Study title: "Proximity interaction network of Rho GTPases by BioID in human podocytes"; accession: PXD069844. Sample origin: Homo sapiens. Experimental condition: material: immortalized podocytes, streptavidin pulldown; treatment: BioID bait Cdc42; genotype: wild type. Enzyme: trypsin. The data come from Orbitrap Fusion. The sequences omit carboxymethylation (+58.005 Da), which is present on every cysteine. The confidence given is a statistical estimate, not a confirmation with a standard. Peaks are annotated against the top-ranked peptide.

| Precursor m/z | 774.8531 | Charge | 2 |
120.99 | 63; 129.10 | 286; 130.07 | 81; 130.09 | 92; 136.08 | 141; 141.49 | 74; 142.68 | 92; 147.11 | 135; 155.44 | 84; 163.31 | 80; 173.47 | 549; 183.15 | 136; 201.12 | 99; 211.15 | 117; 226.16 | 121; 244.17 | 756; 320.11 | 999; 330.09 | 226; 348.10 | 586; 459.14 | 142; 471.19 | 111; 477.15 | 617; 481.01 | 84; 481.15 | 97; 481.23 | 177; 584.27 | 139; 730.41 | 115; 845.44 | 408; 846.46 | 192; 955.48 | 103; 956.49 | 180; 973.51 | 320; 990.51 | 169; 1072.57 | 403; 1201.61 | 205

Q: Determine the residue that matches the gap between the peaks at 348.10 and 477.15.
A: The difference is 129.05, which corresponds to glutamate (E), residue mass 129.04.

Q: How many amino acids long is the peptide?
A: Length: 13 residues.

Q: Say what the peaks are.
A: 320.11 (a2), 244.17 (y2), 477.15 (b3), 348.10 (b2), 845.44 (y8), 1072.57 (y10), 973.51 (y9), 129.10 (y1-18), 330.09 (b2-18), 1201.61 (y11), 956.49 (y9-17), 459.14 (b3-18), 183.15 (internal IP-28), 147.11 (y1), 226.16 (y2-18), 211.15 (internal IP), 730.41 (y7), 955.48 (y9-18), 130.09 (y1-17)

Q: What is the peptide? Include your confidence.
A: CWEVQDSGQTIPK, 0.99